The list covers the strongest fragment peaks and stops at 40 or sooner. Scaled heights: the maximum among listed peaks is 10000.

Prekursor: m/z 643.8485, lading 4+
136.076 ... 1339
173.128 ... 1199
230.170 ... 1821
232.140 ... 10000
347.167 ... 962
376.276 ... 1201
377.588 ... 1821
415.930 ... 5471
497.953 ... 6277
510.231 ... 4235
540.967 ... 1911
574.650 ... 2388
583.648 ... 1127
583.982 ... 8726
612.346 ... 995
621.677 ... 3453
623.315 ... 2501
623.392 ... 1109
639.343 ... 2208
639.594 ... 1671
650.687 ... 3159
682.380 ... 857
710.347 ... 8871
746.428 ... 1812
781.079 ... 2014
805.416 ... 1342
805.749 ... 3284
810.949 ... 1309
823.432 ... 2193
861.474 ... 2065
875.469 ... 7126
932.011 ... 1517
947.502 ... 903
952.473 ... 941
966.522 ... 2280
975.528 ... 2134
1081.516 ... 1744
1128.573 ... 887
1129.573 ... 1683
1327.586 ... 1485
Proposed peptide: (tmt)-AK(tmt)K(tmt)DDMDEEISIYDGR (fairly high)
Calculated monoisotopic mass: 2571.3459 Da
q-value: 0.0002
Peak identities: 136.076 (imm(Y)) | 230.170 (cleaved tag) | 232.140 (y2+) | 347.167 (y3+) | 377.588 (b4+++) | 415.930 (b5+++) | 497.953 (b7+++) | 510.231 (y4+) | 540.967 (b8+++) | 583.982 (b9+++) | 621.677 (b10+++) | 623.315 (y5+) | 623.392 (b5++) | 639.343 (parent-H2O++++) | 639.594 (parent-H2O++++ isotope) | 650.687 (b11+++) | 710.347 (y6+) | 746.428 (b7++) | 781.079 (b14+++) | 805.416 (y7-H2O+) | 810.949 (b8++) | 823.432 (y7+) | 875.469 (b9++) | 932.011 (b10++) | 952.473 (y8+) | 966.522 (b11-H2O++) | 975.528 (b11++) | 1081.516 (y9+) | 1327.586 (y11+)

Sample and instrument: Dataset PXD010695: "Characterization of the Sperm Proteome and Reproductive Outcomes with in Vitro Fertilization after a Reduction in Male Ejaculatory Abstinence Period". Derived from Homo sapiens. Conditions of this sample: material: sperm from semen; clinical group: normal. Digestion: trypsin. Instrument used: Orbitrap Fusion. Fragmentation used: HCD.